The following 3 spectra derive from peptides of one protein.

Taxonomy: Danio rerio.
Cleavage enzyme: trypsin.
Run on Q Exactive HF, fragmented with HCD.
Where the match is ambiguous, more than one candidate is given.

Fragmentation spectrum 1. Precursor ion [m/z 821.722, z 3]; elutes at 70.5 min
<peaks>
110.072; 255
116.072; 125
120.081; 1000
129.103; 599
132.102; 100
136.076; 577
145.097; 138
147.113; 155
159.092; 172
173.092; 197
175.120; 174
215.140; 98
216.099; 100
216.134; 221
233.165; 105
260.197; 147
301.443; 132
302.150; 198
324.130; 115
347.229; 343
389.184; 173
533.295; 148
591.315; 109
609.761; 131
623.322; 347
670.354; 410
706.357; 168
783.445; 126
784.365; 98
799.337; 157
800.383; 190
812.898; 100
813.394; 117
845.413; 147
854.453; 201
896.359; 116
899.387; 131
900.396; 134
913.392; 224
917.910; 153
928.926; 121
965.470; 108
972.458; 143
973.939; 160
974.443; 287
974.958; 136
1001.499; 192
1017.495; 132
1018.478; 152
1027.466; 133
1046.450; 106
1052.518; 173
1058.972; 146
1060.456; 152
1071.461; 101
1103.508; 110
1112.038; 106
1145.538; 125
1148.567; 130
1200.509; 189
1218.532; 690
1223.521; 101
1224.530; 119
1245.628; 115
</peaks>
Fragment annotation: 110.072 [H immonium]; 120.081 [F immonium]; 132.102 [y1]; 145.097 [a2]; 173.092 [b2]; 216.134 [internal SK]; 260.197 [y2]; 302.150 [b3-H2O]; 324.130 [internal HAD]; 347.229 [y3]; 389.184 [b4-H2O]; 533.295 [y5]; 609.761 [b11++]; 623.322 [y11++]; 670.354 [y6]; 783.445 [y7]; 845.413 [b8]; 928.926 [y16++]; 972.458 [y17++]; 974.443 [b9]; 1001.499 [y9]; 1058.972 [b19++]; 1103.508 [b10]; 1148.567 [y10]; 1200.509 [b11-H2O]; 1218.532 [b11]; 1245.628 [y11]
Hits:
1) ATFSISHTEEDPFM[+15.9949]AIHADSKL [0.99]

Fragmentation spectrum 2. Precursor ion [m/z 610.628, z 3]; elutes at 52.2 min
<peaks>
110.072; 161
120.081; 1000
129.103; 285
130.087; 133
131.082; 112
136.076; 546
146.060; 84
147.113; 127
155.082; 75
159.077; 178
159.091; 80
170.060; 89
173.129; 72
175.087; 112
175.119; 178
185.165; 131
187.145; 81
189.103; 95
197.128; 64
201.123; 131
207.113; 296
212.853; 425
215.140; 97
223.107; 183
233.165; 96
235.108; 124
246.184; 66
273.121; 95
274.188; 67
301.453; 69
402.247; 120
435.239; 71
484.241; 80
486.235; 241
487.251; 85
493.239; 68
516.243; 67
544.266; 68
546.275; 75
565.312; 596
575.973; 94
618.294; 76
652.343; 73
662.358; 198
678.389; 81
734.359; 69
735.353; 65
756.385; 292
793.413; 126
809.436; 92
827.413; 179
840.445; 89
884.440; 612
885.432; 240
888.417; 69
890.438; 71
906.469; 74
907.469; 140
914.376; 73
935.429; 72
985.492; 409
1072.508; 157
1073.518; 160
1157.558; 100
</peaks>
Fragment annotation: 131.082 [a2]; 136.076 [Y immonium]; 159.077 [b2]; 175.119 [y1]; 273.121 [internal SGQ]; 274.188 [y2]; 402.247 [y3]; 544.266 [b6]; 565.312 [y4]; 678.389 [y5]; 793.413 [y6]; 827.413 [y14-H2O++]; 890.438 [y7-NH3]; 907.469 [y7]; 1157.558 [y9]
Hits:
1) SASGQIESYNDIYQVR [0.99]

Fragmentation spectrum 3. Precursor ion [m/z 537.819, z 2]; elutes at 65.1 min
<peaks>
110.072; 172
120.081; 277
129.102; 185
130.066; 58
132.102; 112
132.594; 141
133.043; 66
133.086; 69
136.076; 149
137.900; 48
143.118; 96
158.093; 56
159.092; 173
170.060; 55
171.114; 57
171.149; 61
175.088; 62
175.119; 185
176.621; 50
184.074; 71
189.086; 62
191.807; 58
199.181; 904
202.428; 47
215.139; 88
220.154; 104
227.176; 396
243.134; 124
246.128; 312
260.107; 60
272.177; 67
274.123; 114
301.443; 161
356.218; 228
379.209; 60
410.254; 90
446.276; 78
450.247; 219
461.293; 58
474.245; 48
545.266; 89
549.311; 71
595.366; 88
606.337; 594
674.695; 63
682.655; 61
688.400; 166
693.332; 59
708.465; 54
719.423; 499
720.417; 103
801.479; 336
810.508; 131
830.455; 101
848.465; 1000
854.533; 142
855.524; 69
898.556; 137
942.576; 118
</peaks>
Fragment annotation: 120.081 [F immonium]; 143.118 [internal LG-CO]; 158.093 [y1-NH3]; 171.114 [internal LG]; 175.119 [y1]; 199.181 [a2]; 215.139 [internal IE-CO]; 227.176 [b2]; 243.134 [internal IE]; 356.218 [b3]; 379.209 [y3]; 450.247 [y4]; 549.311 [y5]; 606.337 [y6]; 719.423 [y7]; 830.455 [y8-H2O]; 848.465 [y8]
Hits:
1) LIELGVAGFR [0.99]

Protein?
Alpha-amylase (amy2al2, Q6DHR7).

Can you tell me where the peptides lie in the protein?
SASGQIESYNDIYQVR (158-173), LIELGVAGFR (201-210), ATFSISHTEEDPFMAIHADSKL (491-512).

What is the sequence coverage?
The peptides include 48 of the 512 residues of the protein (9%).